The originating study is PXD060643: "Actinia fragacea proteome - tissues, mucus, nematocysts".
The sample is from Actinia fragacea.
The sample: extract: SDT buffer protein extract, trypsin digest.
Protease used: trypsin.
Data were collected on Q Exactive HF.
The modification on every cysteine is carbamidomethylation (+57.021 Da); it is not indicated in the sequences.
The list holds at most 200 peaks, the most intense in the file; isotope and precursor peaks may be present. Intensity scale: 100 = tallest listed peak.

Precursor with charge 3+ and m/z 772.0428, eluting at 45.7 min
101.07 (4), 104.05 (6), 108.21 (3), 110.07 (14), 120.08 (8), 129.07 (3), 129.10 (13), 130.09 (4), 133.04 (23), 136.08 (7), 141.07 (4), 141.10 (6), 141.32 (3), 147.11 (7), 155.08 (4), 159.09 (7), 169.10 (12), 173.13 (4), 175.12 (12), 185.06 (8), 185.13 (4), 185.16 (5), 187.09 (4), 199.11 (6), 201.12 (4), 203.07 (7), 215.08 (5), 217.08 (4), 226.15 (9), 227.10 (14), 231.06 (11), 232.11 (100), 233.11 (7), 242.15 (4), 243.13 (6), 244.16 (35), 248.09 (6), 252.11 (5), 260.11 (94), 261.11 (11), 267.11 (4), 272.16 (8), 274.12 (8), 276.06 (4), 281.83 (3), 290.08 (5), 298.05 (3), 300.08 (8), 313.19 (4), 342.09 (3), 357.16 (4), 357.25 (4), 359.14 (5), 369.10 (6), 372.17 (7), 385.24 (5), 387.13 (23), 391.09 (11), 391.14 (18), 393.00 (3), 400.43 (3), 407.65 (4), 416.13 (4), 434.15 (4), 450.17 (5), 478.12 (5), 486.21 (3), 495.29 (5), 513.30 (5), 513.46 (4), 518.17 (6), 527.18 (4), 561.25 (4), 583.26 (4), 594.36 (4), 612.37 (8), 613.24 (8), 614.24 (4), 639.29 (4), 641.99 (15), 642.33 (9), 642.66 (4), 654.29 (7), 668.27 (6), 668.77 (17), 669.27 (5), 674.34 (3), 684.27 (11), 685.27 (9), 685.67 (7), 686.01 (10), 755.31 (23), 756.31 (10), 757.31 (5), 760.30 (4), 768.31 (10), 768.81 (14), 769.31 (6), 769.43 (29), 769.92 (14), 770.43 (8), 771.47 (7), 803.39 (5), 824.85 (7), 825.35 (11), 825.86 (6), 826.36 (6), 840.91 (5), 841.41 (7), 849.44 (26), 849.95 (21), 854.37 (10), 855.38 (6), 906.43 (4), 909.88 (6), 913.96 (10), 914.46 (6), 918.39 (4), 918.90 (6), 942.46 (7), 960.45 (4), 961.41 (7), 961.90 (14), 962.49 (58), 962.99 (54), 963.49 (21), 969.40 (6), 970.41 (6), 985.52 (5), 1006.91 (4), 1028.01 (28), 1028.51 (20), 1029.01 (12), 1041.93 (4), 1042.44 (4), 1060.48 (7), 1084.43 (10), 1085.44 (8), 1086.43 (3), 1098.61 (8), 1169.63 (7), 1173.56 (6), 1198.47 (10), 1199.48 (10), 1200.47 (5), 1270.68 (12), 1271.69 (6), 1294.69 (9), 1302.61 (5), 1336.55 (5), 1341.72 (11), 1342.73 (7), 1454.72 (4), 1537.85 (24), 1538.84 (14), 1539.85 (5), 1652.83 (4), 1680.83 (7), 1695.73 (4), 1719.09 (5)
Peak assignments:
y1: 147.11
y2: 244.16
y3: 357.25
y8: 985.52
y9: 1098.61
y10: 1169.63
y11: 1270.68
y12: 1341.72
y14: 1537.85
y14 2+: 769.43
y15 2+: 849.44
y16 2+: 913.96
y17 2+: 962.49
y17 3+: 641.99
y18 2+: 1028.01
y18 3+: 685.67
b2: 260.11
b3: 391.14
y1-H2O: 129.10
y1-NH3: 130.09
y2-H2O: 226.15
y15-NH3: 1680.83
a1: 133.04
a2: 232.11
internal-AI: 185.13
internal-PT: 199.11
internal-PE: 227.10
internal-VAT: 272.16
internal-EC: 290.08
internal-CPV: 357.16
internal-PTC: 359.14
internal-PEC: 387.13
internal-MPEC: 518.17
internal-PECPVA: 654.29
immonium M: 104.05
a2 isotope: 233.11
b2 isotope: 261.11
y17 3+ isotope: 642.33
y17 3+ 2nd isotope: 642.66
y18 3+ isotope: 686.01
y14 2+ isotope: 769.92
y14 2+ 2nd isotope: 770.43
y15 2+ isotope: 849.95
y16 2+ isotope: 914.46
y17 2+ isotope: 962.99
y17 2+ 2nd isotope: 963.49
y18 2+ isotope: 1028.51
y18 2+ 2nd isotope: 1029.01
y11 isotope: 1271.69
y12 isotope: 1342.73
Best match: CVMPECPVATAINRPTCIPK (confidence 99%)
PTMs: only the fixed ones; Calculated mass: 2313.1102 Da; Bond coverage: 13 of 19; Source protein: Uncharacterized protein LOC116304369 (LOC116304369, A0A6P8IUY0)
Probable co-eluting peptide: IEELEQELEQER (2+), giving y1 175.12, b2 243.13, b3 372.17, y5 674.34, y6 803.39, y8 1060.48, y10 1302.61